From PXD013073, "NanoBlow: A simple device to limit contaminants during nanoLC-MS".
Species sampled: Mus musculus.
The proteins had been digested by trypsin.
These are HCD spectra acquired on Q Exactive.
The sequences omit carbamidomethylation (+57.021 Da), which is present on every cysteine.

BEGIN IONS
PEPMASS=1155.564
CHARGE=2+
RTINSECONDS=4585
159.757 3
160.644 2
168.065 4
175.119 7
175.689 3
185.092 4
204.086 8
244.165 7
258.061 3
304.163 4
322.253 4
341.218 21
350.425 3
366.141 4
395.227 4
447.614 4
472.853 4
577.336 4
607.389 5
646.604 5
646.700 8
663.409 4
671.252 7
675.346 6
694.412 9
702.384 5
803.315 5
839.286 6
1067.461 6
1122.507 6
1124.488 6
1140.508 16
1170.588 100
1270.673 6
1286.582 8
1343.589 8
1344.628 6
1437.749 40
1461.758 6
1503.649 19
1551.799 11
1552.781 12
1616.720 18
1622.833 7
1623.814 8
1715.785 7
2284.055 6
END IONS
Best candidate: GNAGDCLANPAVPWGQGVEIER
ID confidence: 0.90
Next best: none
Modifications: only the fixed ones; Monoisotopic mass: 2309.0859 Da; Bonds covered: 7 of 21; Precursor neutral mass: 2309.113 Da
Peak identities: 1170.588 (y10); 1437.749 (y13); 1140.508 (b12); 1551.799 (y14); 1622.833 (y15); 671.252 (b7-NH3); 175.119 (y1); 1122.507 (b12-H2O); 702.384 (y6); 304.163 (y2)